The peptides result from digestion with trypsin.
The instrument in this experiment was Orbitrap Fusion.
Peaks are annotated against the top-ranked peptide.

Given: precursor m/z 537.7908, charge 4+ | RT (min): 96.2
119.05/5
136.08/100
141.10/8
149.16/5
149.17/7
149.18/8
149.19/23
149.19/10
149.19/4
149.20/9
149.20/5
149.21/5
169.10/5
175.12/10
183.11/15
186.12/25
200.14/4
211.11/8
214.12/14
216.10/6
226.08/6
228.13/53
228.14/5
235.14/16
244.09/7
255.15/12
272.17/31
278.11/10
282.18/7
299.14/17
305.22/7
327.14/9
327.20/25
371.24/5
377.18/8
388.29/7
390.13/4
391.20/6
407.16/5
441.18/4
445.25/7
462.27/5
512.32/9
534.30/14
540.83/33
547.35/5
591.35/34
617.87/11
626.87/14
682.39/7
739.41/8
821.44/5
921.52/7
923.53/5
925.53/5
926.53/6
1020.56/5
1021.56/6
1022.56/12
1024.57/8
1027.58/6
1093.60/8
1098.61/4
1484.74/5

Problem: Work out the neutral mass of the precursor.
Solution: The calculation (m/z − 1.00728) × 4 returns 2147.134 Da.

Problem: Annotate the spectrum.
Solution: immonium Y at 136.08, y1 at 175.12, y3^2 at 186.12, a2 at 200.14, b2-NH3 at 211.11, internal NV at 214.12, internal TGG at 216.10, internal NE-H2O at 226.08, b2 at 228.13, internal NE at 244.09, y2-NH3 at 255.15, y2 at 272.17, internal YN at 278.11, internal YY-CO at 299.14, tag ion at 305.22, internal YY at 327.14, b3 at 327.20, y3 at 371.24, internal NVY at 377.18, internal YNE at 407.16, internal YYN at 441.18, y6^2 at 512.32, y4 at 534.30, y7^2 at 540.83, internal GGK(tmtpro) at 547.35, y8^2 at 591.35, y9-H2O^2 at 617.87, y9^2 at 626.87, y10-H2O^2 at 682.39, y11-H2O^2 at 739.41

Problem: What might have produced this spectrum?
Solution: INVYYNEATGGK(tmtpro)YVPR
Estimated confidence: 0.99